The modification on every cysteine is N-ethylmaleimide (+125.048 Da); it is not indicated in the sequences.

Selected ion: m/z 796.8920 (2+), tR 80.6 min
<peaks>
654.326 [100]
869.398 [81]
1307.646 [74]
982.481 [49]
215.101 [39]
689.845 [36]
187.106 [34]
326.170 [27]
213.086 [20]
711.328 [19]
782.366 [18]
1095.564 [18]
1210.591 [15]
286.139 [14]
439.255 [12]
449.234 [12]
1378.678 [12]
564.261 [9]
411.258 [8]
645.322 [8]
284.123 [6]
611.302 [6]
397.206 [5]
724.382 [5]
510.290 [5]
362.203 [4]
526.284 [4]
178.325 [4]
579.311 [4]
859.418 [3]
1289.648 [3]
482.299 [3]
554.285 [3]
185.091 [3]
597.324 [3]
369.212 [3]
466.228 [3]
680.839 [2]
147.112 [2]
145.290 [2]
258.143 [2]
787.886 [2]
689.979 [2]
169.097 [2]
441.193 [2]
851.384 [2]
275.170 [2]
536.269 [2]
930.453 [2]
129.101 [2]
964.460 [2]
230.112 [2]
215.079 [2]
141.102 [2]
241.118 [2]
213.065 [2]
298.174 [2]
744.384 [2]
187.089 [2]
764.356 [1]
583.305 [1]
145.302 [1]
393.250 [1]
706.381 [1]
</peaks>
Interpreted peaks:
- y1 +K, 147.112
- y2 +Q, 275.170
- y3 +S, 362.203
- y4 +S, 449.234
- y5 +D, 564.261
- y6 +F, 711.328
- y7 +A, 782.366
- y8 +S, 869.398
- y9 +L, 982.481
- y10 +L, 1095.564
- y11 +D, 1210.591
- y12 +P, 1307.646
- y12 2+, 654.326
- y13 +A, 1378.678
- y13 2+, 689.845
- b2 +DV, 215.101
- b3 +A, 286.139
- b6 +PDL, 611.302
- b7 +L, 724.382
- y1-H2O, 129.101
- y7-H2O, 764.356
- y8-H2O, 851.384
- y12-H2O 2+, 645.322
- y13-H2O 2+, 680.839
- b7-H2O, 706.381
- a2, 187.106
- a3, 258.143
- a6, 583.305
- precursor-H2O 2+, 787.886
- int. AP-CO, 141.102
- int. AP, 169.097
- int. PD-CO, 185.091
- int. PD, 213.086
- int. APD, 284.123
- int. PDL, 326.170
- int. APDL, 397.206
- int. PDLL, 439.255
- int. PDLLS, 526.284
- int. PDLLSA, 597.324
ID: DVAPDLLSAFDSSQK - high, 99%
Chemical formula: C69H109N17O26 | Precursor mass error: -2.2 ppm | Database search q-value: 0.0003 | Measured neutral mass: 1591.769 Da

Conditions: Organisms in this study: Yarrowia lipolytica and Rhodotorula toruloides. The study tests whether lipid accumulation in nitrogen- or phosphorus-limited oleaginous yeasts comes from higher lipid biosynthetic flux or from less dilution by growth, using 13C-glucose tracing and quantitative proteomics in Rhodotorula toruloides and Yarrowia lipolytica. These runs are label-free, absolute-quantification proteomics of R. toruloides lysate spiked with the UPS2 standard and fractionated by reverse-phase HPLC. Recorded for this sample: strain: IFO0880; material: cells; method: label-free data-dependent acquisition, Orbitrap Fusion Lumos. Proteins were cut into peptides with trypsin. Fragmentation technique: HCD.